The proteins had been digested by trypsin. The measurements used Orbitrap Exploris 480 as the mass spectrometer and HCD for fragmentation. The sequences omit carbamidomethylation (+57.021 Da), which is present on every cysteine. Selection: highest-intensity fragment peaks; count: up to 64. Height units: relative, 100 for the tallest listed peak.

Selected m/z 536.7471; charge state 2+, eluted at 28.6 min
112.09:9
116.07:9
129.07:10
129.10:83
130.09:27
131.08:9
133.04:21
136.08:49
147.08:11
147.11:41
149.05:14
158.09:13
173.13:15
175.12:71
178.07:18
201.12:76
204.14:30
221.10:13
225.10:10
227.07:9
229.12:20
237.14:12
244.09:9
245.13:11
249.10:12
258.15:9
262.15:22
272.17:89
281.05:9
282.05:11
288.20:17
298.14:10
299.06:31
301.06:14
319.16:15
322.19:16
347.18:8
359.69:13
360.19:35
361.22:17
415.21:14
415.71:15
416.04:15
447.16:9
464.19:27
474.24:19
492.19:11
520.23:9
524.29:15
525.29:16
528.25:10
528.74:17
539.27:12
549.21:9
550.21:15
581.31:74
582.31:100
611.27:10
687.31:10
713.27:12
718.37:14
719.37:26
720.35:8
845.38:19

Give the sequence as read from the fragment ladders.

The precursor ion at m/z 536.7471 carries charge 2+, so its neutral mass is 1071.480 Da.

y ladder as read from the C-terminus, with water plus a proton (19.018) as the base:
y1 175.12: +156.10 = R
y2 262.15: +87.03 = S
y3 361.22: +99.07 = V
y4 524.29: +163.07 = Y
y5 581.31: +57.02 = G
y6 718.37: +137.06 = H
Interval from the last y ion to the full peptide (MH+): 354.12 = a gap of unknown composition

Beginning at a proton (1.007), read the b ions from the N-terminus:
b ion 227.07: +226.06 = a gap of unknown composition
b ion 492.19: +265.12 = perhaps H + Q (order unknown)
b ion 549.21: +57.02 = G

Given the precursor mass, the b ion at 227.07 and the y ion at 718.37 break bonds that are 128.05 apart: Q

The steps fix [226.06 Da]QHGYVSR, where a mass stands for residues that they leave open.

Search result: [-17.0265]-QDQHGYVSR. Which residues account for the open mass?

226.06 = [-17.0265]-QD (calculated 226.059)
Its calculated mass is 1071.473 Da, and the precursor gives 1071.480.

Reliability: 99%
Peak assignments: Imm-R-NH3 (112.09) | Imm-Y (136.08) | y1-NH3+ (158.09) | y1+ (175.12) | b2+ (227.07) | y2-NH3+ (245.13) | y2+ (262.15) | y6++ (359.69) | y3+ (361.22) | y7-NH3++ (415.21) | a4+ (464.19) | b4+ (492.19) | y4+ (524.29) | b5+ (549.21) | y5+ (581.31) | y6+ (718.37)